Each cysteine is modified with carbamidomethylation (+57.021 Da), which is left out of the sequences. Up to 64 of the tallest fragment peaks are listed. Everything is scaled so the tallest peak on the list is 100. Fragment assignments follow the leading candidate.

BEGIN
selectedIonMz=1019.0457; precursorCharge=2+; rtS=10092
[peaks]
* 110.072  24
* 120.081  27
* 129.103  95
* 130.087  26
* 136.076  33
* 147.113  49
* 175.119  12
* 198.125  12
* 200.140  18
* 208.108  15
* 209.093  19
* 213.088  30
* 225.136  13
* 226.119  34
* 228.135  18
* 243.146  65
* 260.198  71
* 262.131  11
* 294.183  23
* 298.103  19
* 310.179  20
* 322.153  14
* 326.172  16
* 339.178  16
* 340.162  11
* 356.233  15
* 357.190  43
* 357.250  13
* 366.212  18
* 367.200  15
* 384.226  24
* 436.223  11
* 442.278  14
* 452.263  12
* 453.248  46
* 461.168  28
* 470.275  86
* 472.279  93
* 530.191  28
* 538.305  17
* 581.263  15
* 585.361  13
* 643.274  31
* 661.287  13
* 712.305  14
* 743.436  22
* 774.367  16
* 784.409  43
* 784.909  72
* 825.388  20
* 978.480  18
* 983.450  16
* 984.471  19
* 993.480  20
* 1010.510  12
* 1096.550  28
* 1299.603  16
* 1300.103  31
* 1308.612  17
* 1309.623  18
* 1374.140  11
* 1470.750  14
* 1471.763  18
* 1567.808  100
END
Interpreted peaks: 147.113 is y(1) +K, 260.198 is y(2) +I, 472.279 is y(4) +PD, 585.361 is y(5) +L, 743.436 is y(7) +SA, 1470.750 is y(13), 1567.808 is y(14) +P, 784.409 is y(14)^2, 243.146 is b(2) +NK, 357.190 is b(3) +N, 470.275 is b(4) +L, 129.103 is y(1)-H2O, 130.087 is y(1)-NH3, 225.136 is b(2)-H2O, 226.119 is b(2)-NH3, 339.178 is b(3)-H2O, 340.162 is b(3)-NH3, 452.263 is b(4)-H2O, 453.248 is b(4)-NH3, 442.278 is a(4), 200.140 is internal NL-CO, 213.088 is internal PD, 228.135 is internal NL, 326.172 is internal LPD, 356.233 is internal KNL, 581.263 is internal PPEEQ, 712.305 is internal PPEEQM, 784.909 is y(14)^2 iso1, 1471.763 is y(13) iso1
Proposed sequence: NKNLPPEEQMISALPDIK, probability 99%
Modified residues: none
Chemical formula: C89H149N23O29S
Calculated monoisotopic mass: 2036.0612 Da
Precursor error: +7.7 ppm
Intensity explained: 62%
Observed mass: 2036.077 Da
Order not fixed by the main ion series: N1-K2, P6-I11, S12-A13, P15-D16

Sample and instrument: organism=Homo sapiens. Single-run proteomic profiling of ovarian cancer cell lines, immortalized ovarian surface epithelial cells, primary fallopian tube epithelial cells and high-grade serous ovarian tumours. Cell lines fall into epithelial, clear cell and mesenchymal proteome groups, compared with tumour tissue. Digest: trypsin. Fragmentation: HCD.